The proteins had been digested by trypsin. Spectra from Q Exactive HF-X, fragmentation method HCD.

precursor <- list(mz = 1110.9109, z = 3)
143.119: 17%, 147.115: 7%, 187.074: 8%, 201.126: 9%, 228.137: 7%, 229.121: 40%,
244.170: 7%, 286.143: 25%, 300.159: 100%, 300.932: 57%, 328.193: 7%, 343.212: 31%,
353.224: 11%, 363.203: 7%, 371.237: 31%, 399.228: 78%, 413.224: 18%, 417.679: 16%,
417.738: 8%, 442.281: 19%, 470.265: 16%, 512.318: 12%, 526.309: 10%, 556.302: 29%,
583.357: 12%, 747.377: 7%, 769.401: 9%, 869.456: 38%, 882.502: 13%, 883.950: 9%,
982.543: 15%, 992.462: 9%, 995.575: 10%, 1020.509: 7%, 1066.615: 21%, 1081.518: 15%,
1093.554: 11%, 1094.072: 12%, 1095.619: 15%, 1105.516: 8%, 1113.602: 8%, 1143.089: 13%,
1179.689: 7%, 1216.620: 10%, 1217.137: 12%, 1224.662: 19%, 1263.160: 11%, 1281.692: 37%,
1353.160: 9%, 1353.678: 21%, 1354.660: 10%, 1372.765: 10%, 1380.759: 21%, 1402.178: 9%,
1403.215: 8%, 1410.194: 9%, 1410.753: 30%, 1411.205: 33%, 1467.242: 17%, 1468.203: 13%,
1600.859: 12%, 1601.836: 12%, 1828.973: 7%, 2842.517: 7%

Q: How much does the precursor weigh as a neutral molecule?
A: 3329.711 Da, calculated as (m/z − 1.00728) × 3.

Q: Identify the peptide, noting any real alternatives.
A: IDAVINGDTFVDEIDLTQFELISQQLHEK (near certain)

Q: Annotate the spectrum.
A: b3 (300.159), b4 (399.228), b2 (229.121), y7 (869.456), DAV internal (286.143), y10 (1224.662), y3 (413.224), y9 (1095.619), y8 (982.543), y19²⁺ (1143.089), b5 (512.318), y13 (1600.859), y18²⁺ (1093.554), y20²⁺ (1216.620), y4 (526.309), a2 (201.126), y23²⁺ (1353.160), y24²⁺ (1410.194), y15 (1828.973), y1 (147.115)

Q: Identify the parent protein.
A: Dihydrofolate reductase (KII88_07725, A0AB35G159, Leuconostoc gelidum), residues 121 to 149.